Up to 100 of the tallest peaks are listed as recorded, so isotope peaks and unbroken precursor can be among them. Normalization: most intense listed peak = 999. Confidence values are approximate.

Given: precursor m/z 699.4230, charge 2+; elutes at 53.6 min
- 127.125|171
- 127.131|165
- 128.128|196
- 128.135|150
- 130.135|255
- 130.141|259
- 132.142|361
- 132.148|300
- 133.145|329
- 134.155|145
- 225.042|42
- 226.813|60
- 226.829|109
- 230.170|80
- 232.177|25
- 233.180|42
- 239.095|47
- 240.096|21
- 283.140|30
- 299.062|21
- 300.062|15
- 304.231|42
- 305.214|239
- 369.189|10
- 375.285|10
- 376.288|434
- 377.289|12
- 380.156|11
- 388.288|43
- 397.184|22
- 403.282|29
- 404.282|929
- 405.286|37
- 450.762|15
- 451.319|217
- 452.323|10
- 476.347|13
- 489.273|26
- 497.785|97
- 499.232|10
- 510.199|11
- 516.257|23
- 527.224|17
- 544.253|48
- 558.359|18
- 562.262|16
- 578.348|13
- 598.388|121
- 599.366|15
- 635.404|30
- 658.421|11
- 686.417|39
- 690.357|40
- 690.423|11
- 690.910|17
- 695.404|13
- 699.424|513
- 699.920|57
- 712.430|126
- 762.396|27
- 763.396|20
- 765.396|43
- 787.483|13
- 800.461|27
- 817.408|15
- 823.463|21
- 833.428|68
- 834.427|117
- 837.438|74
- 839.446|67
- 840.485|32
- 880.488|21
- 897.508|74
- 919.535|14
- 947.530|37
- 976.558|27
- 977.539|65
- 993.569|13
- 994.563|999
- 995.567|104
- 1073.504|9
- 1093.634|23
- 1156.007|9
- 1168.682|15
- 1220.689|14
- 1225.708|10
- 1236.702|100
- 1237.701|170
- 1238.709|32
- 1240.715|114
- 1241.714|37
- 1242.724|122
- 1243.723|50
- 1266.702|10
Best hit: [+304.2071]-VPGQNFK[+304.2071]
How sure: almost certain, 99%
Other possibilities: none
Mods: a TMTpro tag on the N-terminus and a TMTpro tag on K7 | Chemical formula: C52[13C]14H106N12[15N]4O16 | Monoisotopic mass: 1396.8324 Da | Explained intensity: 77% | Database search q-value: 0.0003 | Residues whose order the peaks leave open: none
Identified fragments: tag reporter = 127.125 | tag reporter = 127.131 | tag reporter = 128.128 | tag reporter = 128.135 | tag reporter = 130.135 | tag reporter = 130.141 | tag reporter = 132.142 | tag reporter = 132.148 | tag reporter = 133.145 | tag reporter = 134.155 | int. PGQ = 283.140 | cleaved tag = 305.214 | a1 = 376.288 | a1 isotope = 377.289 | int. PGQN = 397.184 | b1 = 404.282 | b1 isotope = 405.286 | y1 = 451.319 | y1 isotope = 452.323 | y6-NH3++ = 489.273 | y6++ = 497.785 | int. PGQNF = 544.253 | b3 = 558.359 | y2 = 598.388 | a4 = 658.421 | b4 = 686.417 | p-H2O++ = 690.423 | p-NH3++ = 690.910 | y3-NH3 = 695.404 | p++ = 699.424 | p++ isotope = 699.920 | y3 = 712.430 | b5 = 800.461 | y4-NH3 = 823.463 | y4 = 840.485 | y5-NH3 = 880.488 | y5 = 897.508 | a6 = 919.535 | b6 = 947.530 | y6-NH3 = 977.539 | y6 = 994.563 | y6 isotope = 995.567

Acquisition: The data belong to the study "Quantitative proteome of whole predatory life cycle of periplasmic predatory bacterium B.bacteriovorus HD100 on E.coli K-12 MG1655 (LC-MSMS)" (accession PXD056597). Sample organism: Bdellovibrio bacteriovorus HD100. The sample: strain: HD100 and K-12 MG1655; material: cell pellet; genotype: wild type; medium: Ca/HEPES buffer. The peptides result from digestion with trypsin. The measurements were made on Orbitrap Fusion Lumos.